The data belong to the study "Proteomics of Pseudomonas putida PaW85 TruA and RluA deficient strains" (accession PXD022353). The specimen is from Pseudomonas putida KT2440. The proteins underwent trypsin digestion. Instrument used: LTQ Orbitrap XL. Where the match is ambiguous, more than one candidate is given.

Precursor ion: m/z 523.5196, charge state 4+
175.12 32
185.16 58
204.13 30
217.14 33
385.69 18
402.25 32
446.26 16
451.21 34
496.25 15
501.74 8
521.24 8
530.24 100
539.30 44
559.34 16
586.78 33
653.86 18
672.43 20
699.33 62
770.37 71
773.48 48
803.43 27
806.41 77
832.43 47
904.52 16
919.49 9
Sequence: IQAHLNELLGTMAC[Carbamidomethyl]HGAVR 0.75 or IQAHINELLGTMAC[Carbamidomethyl]HGAVR 0.25
These differ only by I and L, which have the same mass.
Ion assignments, taking the likeliest candidate:
530.24 → y10++
806.41 → b7
770.37 → y7
699.33 → y6
539.30 → y5
451.21 → y8++
586.78 → y11++
402.25 → y4
175.12 → y1
385.69 → y7++
919.49 → b8
521.24 → y10-H2O++
501.74 → y9++